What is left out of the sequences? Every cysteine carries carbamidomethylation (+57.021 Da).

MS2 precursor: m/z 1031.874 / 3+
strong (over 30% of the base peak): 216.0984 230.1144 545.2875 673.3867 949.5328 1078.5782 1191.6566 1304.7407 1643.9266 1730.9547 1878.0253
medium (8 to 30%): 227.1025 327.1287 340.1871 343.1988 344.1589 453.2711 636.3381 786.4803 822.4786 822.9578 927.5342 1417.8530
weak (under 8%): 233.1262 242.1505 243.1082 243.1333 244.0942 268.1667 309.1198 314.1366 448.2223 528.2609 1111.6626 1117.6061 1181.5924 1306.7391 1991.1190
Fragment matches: 216.0984 (b(2)), 227.1025 (internal PE), 230.1144 (internal QT), 242.1505 (internal QI), 243.1082 (internal NQ), 243.1333 (internal EL), 314.1366 (internal SPE), 327.1287 (b(3)-NH3), 340.1871 (internal PEL), 343.1988 (internal TQI), 344.1589 (b(3)), 453.2711 (internal PELI), 528.2609 (y(4)-NH3), 545.2875 (y(4)), 673.3867 (y(5)), 786.4803 (y(6)), 822.4786 (y(13)++), 949.5328 (y(7)), 1078.5782 (y(8)), 1191.6566 (y(9)), 1304.7407 (y(10)), 1643.9266 (y(13)), 1730.9547 (y(14)), 1878.0253 (y(15)), 1991.1190 (y(16))
Top candidate: TNQSQTDVTQIFSPELIIEYLKPLCR
Estimated confidence: confident, 99%
Modified residues: only the fixed ones
Molecular formula: C137H221N35O44S
Bonds covered: 13 of 25
Protein's organism: Arabidopsis thaliana
Precursor neutral mass: 3092.600 Da
Order not fixed by the main ion series: T1-N2, S4-Q10, P14-L16, P23-R26

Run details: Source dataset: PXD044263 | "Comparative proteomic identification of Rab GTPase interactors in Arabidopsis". The sample under study is from Arabidopsis thaliana. Recorded for this sample: strain: Col-0; material: roots; treatment: naphthyl acetic acid; dose: 5 µM; time: 3 days after treatment (17 days growth); medium: 0.3x Murashige and Skoog, 1% sucrose, liquid; extract: anti-GFP co-immunoprecipitation of crosslinked microsomes. The protease used was trypsin. The peptides were measured on Q Exactive.